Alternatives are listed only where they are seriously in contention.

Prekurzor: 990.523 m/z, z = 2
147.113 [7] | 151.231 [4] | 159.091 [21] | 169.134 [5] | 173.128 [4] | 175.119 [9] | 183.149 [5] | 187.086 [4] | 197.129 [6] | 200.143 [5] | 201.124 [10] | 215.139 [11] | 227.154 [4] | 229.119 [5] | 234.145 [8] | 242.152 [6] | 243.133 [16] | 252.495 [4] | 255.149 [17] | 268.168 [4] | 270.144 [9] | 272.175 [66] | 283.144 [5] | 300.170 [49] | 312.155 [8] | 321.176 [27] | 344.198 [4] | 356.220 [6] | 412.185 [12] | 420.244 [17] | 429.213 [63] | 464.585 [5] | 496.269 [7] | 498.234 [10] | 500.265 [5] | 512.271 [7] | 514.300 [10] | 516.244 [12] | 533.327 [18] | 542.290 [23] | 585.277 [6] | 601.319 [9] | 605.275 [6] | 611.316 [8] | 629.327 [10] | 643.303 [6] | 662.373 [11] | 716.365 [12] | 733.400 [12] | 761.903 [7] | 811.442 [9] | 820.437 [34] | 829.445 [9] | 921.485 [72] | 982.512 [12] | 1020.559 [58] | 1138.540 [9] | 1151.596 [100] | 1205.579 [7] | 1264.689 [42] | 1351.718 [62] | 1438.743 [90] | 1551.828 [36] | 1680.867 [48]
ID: WLELSSLMVTSAELVSSK
Assignment confidence: very high, 99%
Modified residues: none
Chemical formula: C88H146N20O29S
Calculated mass: 1979.0285 Da
Matched intensity: 82%
Cleavages seen: 16 of 17
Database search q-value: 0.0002
Measured neutral mass: 1979.031 Da
Marked peaks:
147.113 → y1
159.091 → immonium W
173.128 → int(LS-CO)
201.124 → int(LS)
215.139 → int(LE-CO)
234.145 → y2
243.133 → int(LE)
272.175 → a2
300.170 → b2
321.176 → y3
344.198 → int(LMV)
356.220 → int(LEL)
420.244 → y4
429.213 → b3
514.300 → a4
533.327 → y5
542.290 → b4
611.316 → b5-H2O
629.327 → b5
662.373 → y6
716.365 → b6
733.400 → y7
811.442 → b7-H2O
820.437 → y8
829.445 → b7
921.485 → y9
1020.559 → y10
1151.596 → y11
1264.689 → y12
1351.718 → y13
1438.743 → y14
1551.828 → y15
1680.867 → y16

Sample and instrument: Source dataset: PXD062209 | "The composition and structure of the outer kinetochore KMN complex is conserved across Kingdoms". Sample: Arabidopsis thaliana. Experimental condition: material: cell suspension culture; extract: GSrhino affinity purification, on-bead digest. The proteins underwent trypsin digestion. Acquisition instrument: Q Exactive.